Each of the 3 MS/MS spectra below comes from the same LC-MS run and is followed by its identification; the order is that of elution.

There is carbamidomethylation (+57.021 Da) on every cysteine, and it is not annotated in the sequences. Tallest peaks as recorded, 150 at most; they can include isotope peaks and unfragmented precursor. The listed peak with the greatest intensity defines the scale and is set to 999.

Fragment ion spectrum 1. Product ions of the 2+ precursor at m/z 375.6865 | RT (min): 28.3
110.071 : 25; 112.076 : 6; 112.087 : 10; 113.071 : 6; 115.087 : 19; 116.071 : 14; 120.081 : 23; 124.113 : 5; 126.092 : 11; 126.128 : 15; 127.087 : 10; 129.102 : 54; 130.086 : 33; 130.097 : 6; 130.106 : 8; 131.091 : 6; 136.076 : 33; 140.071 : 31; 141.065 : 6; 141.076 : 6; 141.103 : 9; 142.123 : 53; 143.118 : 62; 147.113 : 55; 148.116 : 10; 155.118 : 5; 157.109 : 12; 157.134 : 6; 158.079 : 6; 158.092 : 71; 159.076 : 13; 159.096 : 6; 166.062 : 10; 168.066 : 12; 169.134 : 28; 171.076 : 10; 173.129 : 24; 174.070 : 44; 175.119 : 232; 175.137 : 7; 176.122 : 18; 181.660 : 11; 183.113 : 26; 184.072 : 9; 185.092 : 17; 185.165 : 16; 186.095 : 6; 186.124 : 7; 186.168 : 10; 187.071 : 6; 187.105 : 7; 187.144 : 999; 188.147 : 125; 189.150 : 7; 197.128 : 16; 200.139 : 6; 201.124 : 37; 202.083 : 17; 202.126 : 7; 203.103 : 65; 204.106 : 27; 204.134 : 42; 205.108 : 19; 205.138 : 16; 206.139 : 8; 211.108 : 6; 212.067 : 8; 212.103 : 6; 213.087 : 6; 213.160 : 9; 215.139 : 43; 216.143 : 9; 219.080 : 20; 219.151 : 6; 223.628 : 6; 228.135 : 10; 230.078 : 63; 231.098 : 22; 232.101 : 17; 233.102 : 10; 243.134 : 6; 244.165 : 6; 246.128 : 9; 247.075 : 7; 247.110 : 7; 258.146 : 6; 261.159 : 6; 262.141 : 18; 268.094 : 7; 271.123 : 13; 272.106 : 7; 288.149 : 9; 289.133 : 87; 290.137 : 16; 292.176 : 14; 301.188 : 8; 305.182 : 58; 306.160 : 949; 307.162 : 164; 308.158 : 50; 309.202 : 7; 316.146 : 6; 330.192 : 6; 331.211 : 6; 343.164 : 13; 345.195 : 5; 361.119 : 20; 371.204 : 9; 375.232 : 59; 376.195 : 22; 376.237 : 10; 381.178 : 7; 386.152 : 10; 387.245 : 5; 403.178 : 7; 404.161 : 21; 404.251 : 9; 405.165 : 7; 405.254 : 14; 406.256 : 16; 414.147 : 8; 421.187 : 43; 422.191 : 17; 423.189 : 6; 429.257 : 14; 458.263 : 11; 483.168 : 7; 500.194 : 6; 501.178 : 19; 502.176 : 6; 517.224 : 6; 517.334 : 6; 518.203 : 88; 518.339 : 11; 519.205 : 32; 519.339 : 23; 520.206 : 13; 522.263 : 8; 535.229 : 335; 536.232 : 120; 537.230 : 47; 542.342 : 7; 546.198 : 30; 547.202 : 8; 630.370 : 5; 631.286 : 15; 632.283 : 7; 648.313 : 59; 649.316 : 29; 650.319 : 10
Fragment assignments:
* 175.119 = y1 +R
* 306.160 = y2 +M
* 648.313 = y6
* 159.076 = b2 +TG
* 343.164 = b4 +SP
* 157.109 = y1-H2O
* 158.092 = y1-NH3
* 288.149 = y2-H2O
* 289.133 = y2-NH3
* 631.286 = y6-NH3
* 316.146 = y6-NH3++
* 141.065 = b2-H2O
* 112.087 = imm. R-NH3
* 159.096 = y1-NH3 iso1
* 176.122 = y1 iso1
* 290.137 = y2-NH3 iso1
* 307.162 = y2 iso1
* 649.316 = y6 iso1
* 650.319 = y6 iso2
Interpretation: TGSPTMR with an M+1 precursor
Confidence: highly likely

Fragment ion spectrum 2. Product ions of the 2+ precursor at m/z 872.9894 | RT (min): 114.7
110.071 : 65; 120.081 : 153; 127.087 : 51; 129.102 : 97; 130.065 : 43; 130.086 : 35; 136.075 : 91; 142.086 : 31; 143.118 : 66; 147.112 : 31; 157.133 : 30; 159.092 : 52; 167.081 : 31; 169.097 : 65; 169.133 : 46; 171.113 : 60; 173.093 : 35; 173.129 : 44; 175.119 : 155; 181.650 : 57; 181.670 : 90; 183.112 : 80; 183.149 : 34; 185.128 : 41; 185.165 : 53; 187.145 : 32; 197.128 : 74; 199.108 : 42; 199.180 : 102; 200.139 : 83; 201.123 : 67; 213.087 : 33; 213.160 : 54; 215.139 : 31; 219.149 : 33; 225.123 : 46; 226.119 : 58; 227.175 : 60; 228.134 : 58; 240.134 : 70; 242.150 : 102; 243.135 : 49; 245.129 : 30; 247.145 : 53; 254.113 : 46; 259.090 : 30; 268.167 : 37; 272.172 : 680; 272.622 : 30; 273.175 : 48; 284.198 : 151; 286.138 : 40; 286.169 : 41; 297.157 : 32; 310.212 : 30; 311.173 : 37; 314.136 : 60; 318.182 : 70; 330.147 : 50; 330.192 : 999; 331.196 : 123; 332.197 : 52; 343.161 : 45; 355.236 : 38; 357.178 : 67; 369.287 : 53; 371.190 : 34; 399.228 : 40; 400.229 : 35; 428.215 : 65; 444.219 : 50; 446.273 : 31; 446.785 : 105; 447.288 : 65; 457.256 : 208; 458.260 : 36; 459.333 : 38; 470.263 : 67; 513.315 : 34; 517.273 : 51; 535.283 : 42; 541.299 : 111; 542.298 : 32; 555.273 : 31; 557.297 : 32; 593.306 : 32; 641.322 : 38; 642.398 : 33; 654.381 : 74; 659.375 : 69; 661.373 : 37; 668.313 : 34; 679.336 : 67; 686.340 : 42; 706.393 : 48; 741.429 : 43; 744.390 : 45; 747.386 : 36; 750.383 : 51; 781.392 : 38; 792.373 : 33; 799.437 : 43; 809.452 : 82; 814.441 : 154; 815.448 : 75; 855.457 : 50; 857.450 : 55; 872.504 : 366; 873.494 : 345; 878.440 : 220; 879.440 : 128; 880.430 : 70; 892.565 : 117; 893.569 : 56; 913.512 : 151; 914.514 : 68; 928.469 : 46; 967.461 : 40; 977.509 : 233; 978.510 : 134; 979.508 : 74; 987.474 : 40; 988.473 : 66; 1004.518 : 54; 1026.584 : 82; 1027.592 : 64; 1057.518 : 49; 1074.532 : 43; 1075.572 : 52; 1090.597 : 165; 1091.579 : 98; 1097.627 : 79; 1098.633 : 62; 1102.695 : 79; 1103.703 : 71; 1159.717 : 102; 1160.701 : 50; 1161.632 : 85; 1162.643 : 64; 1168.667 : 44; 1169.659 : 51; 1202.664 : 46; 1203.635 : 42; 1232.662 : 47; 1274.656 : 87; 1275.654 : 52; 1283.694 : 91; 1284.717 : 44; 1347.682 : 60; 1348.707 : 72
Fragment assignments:
* 175.119 = y1 +R
* 446.273 = y4 +ATV
* 593.306 = y5 +M[+15.9949]
* 706.393 = y6 +L
* 878.440 = y8 +GD
* 977.509 = y9 +V
* 1090.597 = y10 +I
* 1161.632 = y11 +A
* 1232.662 = y12 +A
* 1347.682 = y13 +D
* 227.175 = b2 +LL
* 284.198 = b3 +G
* 654.381 = b7
* 814.441 = y8-CH4SO
* 913.512 = y9-CH4SO
* 1097.627 = y11-CH4SO
* 1168.667 = y12-CH4SO
* 1283.694 = y13-CH4SO
* 199.180 = a2
* 815.448 = y8-CH4SO iso1
* 879.440 = y8 iso1
* 914.514 = y9-CH4SO iso1
* 978.510 = y9 iso1
* 979.508 = y9 iso2
* 1098.633 = y11-CH4SO iso1
* 1162.643 = y11 iso1
Interpretation: LLGIDAAIVGDLM[+15.9949]ATVR with an M+1 precursor
Confidence: almost certain

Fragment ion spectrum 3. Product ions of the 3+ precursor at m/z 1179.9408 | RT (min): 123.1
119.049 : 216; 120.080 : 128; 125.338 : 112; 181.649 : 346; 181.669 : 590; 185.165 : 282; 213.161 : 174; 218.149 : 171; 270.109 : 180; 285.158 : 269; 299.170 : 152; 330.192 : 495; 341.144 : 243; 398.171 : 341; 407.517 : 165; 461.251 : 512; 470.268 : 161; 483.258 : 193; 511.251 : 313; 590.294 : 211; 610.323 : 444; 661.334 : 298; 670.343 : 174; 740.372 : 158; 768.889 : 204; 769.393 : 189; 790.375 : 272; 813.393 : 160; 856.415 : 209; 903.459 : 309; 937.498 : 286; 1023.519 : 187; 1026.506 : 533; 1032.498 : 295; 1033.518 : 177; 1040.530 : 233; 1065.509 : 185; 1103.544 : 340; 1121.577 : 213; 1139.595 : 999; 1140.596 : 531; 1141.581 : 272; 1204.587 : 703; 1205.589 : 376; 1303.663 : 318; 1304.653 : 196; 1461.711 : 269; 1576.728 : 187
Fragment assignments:
* 218.149 = y2 +AK
* 461.251 = y4 +GW
* 590.294 = y5 +E
* 661.334 = y6 +A
* 790.375 = y7 +E
* 903.459 = y8 +L
* 1032.498 = y9 +E
* 1103.544 = y10 +A
* 1204.587 = y11 +T
* 1303.663 = y12 +V
* 1461.711 = y14 +GT
* 1576.728 = y15 +D
* 213.161 = b2 +LV
* 470.268 = b5 +AAD
* 1026.506 = b11
* 1139.595 = b12 +L
* 1121.577 = b12-H2O
* 185.165 = a2
* 270.109 = int(PDG)
* 299.170 = int(GAGL)
* 341.144 = int(PDGA)
* 398.171 = int(PDGAG)
* 511.251 = int(PDGAGL)
* 1140.596 = b12 iso1
* 1205.589 = y11 iso1
Interpretation: LVAADPESTAALPDGAGLVVLDGTVTAELEAEGWAK with an M+1 precursor
Confidence: highly likely

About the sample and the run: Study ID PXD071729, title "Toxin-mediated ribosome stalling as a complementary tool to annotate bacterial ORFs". Species sampled: Mycobacterium tuberculosis H37Rv. Digested with trypsin. Source instrument: Orbitrap Eclipse.